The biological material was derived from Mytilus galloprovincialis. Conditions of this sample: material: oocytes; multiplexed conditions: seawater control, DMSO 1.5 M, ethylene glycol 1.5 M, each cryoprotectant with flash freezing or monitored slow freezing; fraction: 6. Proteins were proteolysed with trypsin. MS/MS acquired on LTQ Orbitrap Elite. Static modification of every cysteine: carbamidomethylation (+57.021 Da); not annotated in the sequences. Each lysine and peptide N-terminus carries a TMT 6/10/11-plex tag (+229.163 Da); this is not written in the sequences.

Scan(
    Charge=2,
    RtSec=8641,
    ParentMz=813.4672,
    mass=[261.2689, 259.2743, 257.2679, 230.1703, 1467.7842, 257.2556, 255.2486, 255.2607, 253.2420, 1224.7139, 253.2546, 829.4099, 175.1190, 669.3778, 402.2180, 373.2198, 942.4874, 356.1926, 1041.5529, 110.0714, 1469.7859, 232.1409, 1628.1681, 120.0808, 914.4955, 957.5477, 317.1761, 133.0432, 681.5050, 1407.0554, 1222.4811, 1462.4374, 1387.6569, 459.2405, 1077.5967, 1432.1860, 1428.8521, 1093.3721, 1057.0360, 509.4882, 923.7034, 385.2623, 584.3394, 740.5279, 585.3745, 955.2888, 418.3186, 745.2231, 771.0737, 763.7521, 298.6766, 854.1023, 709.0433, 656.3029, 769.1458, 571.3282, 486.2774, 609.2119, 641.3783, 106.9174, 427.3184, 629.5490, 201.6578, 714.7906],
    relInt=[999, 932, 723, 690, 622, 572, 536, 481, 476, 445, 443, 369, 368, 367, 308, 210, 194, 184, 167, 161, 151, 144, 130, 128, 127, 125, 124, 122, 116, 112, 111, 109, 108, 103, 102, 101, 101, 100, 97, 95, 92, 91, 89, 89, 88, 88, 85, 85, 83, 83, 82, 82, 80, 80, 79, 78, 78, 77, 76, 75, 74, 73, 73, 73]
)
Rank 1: GDGPICLVLVPTR
Probability: 0.99
Alternatives: nothing close
Modified residues: only the fixed ones | Bond coverage: 8 of 12 | Source protein: RNA helicase (MGAL_10B024638, A0A8B6FPS5) | Location: 332-344 | Protein's organism: Mytilus galloprovincialis
Fragment ions: imm C(cam) (133.0432), y(1) (175.1190), cleaved tag (230.1703), y(3)-NH3 (356.1926), y(3) (373.2198), b(2) (402.2180), b(3) (459.2405), internal ICLV (486.2774), y(5) (585.3745), a(5) (641.3783), b(5) (669.3778), b(6) (829.4099), a(7) (914.4955), b(7) (942.4874), y(8) (957.5477), b(8) (1041.5529), y(11) (1224.7139)